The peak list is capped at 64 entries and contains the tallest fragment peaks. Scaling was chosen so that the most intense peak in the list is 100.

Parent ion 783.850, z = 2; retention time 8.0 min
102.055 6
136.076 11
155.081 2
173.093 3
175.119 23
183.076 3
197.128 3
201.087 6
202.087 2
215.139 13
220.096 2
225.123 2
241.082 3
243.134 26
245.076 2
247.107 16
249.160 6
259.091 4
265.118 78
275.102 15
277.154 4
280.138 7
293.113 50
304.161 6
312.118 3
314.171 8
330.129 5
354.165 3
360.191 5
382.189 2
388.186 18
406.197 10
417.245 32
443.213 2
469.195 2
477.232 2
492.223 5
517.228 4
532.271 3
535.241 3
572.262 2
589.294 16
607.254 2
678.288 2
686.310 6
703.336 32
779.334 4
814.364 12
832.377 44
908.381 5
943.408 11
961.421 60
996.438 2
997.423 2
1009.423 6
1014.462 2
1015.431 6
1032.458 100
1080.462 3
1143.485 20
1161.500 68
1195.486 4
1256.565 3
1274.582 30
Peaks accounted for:
175.119 y1 +R
304.161 y2 +E
417.245 y3 +L
532.271 y4 +D
589.294 y5 +G
703.336 y6 +N
832.377 y7 +E
961.421 y8 +E
1032.458 y9 +A
1161.500 y10 +E
1274.582 y11 +L
293.113 b2 +EY
406.197 b3 +L
535.241 b4 +E
572.262 y5-NH3
686.310 y6-NH3
814.364 y7-H2O
943.408 y8-H2O
1015.431 y9-NH3
1143.485 y10-H2O
1256.565 y11-H2O
275.102 b2-H2O
388.186 b3-H2O
517.228 b4-H2O
102.055 a1
265.118 a2
173.093 int. EA-CO
183.076 int. EA-H2O
201.087 int. EA
215.139 int. LE-CO
225.123 int. LE-H2O
241.082 int. EE-H2O
243.134 int. LE
249.160 int. YL-CO
259.091 int. EE
277.154 int. YL
312.118 int. EAE-H2O
314.171 int. LEA
330.129 int. EAE
443.213 int. LEAE
477.232 int. YLEA
136.076 immonium Y
Rank 1: EYLEAEENGDLER (0.99)
Modifications: none
Molecular formula: C65H99N17O28
Calculated monoisotopic mass: 1565.6845 Da
Bonds covered: 11 of 12
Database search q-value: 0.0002

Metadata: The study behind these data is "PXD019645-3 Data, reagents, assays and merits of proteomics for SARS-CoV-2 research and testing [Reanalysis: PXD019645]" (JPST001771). Sample details: material: cells. Digestion: trypsin. The peptides were measured on Orbitrap Fusion Lumos.